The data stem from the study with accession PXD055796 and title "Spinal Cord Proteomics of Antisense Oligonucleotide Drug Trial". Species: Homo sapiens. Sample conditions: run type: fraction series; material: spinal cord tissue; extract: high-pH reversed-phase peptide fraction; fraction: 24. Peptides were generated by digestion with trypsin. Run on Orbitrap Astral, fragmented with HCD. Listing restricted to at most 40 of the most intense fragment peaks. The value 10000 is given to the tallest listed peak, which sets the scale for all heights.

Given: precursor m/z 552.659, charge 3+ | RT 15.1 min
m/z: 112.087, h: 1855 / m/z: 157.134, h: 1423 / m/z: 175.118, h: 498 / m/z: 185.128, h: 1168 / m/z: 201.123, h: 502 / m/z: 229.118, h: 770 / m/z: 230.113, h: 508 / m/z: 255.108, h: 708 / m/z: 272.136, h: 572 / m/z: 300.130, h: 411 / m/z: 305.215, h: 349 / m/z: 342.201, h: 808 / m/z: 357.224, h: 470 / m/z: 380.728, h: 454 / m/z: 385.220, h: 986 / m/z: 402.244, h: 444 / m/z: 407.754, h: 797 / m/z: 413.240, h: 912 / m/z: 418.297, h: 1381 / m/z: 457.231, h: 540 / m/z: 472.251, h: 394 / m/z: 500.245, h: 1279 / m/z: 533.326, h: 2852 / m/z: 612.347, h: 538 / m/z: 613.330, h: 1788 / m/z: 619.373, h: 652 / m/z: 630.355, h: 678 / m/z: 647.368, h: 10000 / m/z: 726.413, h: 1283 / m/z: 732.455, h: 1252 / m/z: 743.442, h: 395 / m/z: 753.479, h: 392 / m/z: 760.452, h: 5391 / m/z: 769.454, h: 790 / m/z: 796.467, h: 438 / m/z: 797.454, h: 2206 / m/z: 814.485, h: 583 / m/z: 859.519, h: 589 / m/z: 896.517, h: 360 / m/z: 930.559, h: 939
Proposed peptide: no confident match